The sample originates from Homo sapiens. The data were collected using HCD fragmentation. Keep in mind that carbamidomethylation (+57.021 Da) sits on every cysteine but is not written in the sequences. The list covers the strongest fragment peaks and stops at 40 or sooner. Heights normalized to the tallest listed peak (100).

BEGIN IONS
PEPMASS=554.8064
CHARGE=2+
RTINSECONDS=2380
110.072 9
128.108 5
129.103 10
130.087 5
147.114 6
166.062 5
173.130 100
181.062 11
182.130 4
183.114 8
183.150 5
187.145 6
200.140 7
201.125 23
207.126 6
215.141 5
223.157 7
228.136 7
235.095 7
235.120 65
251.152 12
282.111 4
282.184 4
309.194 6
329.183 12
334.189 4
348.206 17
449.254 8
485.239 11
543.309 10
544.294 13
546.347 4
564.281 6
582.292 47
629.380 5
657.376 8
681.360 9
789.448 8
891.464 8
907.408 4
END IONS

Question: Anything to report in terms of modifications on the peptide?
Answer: Modifications to report: none.

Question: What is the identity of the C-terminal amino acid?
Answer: Aspartate, i.e. D.

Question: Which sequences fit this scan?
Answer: TVQVVPHITD, 0.99

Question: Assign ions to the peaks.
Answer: y2 235.095, y4 485.239, y5 582.292, y6 681.360, b2 201.125, b3 329.183, y5-H2O 564.281, y8-NH3 891.464, b2-H2O 183.114, a2 173.130, int. IT-CO 187.145, int. VQ-CO 200.140, int. PH-CO 207.126, int. IT 215.141, int. HI-CO 223.157, int. VQ 228.136, int. PH 235.120, int. HI 251.152, int. VPH 334.189, int. PHI 348.206, int. PHIT 449.254, imm. H 110.072

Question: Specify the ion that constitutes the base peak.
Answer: The signal at m/z 173.130 corresponds to a2, namely the first 2 residues (TV), charge 1+, minus CO.